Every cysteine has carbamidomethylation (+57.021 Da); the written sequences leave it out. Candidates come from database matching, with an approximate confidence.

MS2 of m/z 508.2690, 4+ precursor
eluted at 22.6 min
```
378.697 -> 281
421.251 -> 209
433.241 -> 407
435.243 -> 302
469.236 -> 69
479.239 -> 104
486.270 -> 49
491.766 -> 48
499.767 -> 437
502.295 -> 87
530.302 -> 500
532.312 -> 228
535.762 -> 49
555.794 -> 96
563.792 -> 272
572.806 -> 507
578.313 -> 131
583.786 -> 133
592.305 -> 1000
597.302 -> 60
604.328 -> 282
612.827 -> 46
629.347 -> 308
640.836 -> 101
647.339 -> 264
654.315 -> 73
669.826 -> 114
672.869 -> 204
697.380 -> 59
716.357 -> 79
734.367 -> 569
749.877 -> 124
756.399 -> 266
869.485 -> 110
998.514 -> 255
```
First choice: HRHVPEIEQGLSDVAQSK (confidence 99%)
Error: +6.3 ppm
Share of listed intensity explained: 68%
Bond coverage: 10 of 17
Peak identities: b10++ = 592.305, y7 = 734.367, b4 = 530.302, b8++ = 499.767, y4 = 433.241, b7++ = 435.243, b6++ = 378.697, b9++ = 563.792, b6 = 756.399, y6 = 647.339, b8 = 998.514, y5 = 532.312, b10-NH3++ = 583.786, b13++ = 749.877, b7 = 869.485, y7-H2O = 716.357, int. PEIEQG = 654.315

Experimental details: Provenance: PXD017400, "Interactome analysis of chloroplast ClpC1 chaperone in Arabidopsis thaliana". The sample was sourced from Arabidopsis thaliana. The sample: material: rosette leaf, StrepTactin affinity eluate. The proteins had been digested by trypsin. The instrument in this experiment was Q Exactive.